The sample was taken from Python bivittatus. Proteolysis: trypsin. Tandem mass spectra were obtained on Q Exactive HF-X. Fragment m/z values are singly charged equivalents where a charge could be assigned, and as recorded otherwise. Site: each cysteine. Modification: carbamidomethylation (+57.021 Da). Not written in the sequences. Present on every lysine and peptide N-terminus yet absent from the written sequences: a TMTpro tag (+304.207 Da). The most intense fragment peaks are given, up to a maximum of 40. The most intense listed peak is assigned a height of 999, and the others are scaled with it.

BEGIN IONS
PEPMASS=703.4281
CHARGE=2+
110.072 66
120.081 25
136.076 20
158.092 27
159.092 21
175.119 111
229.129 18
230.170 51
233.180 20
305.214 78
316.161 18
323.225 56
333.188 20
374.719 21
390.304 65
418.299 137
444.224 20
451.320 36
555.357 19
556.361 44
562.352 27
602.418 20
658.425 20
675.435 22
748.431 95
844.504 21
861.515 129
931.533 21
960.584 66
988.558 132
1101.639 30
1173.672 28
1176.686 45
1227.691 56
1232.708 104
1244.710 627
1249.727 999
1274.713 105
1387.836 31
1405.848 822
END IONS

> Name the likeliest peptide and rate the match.
IGSWLVLSAR [near certain]

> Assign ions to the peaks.
ion	m/z
y_1	175.119
y_3	333.188
y_6	658.425
y_7	844.504
y_8	931.533
y_9	988.558
b_1	418.299
b_3	562.352
b_4	748.431
b_5	861.515
b_6	960.584
y_1-NH3	158.092
y_2-NH3	229.129
y_3-NH3	316.161
a_1	390.304
parent	1405.848
internal GSWL	444.224
Imm-W	159.092
cleaved tag	305.214

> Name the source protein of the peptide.
Dehydrogenase/reductase SDR family member 7 (DHRS7, A0A9F2N9N0), residues 72 to 81.

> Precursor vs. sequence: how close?
Expected m/z 703.4280; deviation +0.2 ppm.

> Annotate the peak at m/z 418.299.
The m/z 418.299 peak is b_1, meaning the first residue (I), charge 1+.